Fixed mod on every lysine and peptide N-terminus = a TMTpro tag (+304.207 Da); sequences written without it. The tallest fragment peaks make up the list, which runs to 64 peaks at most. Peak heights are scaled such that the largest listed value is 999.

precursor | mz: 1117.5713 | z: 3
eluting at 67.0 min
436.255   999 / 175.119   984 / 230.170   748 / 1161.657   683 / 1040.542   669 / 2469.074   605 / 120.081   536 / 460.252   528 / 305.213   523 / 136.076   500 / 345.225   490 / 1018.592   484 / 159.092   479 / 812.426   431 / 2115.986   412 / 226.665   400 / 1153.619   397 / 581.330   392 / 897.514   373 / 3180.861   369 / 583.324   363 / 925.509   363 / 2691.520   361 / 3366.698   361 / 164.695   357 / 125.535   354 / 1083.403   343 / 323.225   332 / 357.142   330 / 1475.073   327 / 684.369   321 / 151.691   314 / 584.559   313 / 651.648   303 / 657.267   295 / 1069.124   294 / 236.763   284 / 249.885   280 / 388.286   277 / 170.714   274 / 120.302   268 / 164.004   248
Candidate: MFTAGIDLM[Oxidation]DM[Oxidation]ASDILQPKGDDVAR
Confidence: 90%
PTMs: oxidation on M9 and oxidation on M11 | Formula: C131[13C]14H238N32[15N]4O47S3 | Mass error: +2.0 ppm | Explained intensity: 45% | Bond coverage: 11 of 24 | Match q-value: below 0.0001 | Source protein: Delta(3,5)-Delta(2,4)-dienoyl-CoA isomerase, mitochondrial (ECH1, Q13011) | Location: 113-137 | Species: Homo sapiens | Order not shown by the fragments: A4-G5, M9-Q17, P18-D21, V23-A24
Peaks accounted for: b1 at 436.26, y1 at 175.12, y8 at 1161.66, b7 at 1040.54, imm. F at 120.08, y4 at 460.25, tag ion at 305.21, y3 at 345.23, b5 at 812.43, b8 at 1153.62, y8 2+ at 581.33, a6 at 897.51, b2 at 583.32, b6 at 925.51, b3 at 684.37

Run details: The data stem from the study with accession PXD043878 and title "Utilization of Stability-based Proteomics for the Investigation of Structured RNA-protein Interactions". The biological material was derived from Homo sapiens. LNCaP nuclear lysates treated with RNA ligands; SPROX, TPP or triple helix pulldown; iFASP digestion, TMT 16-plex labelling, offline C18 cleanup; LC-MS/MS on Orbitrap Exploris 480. Protease for the digest: trypsin. How were the spectra acquired? On Orbitrap Exploris 480, using HCD.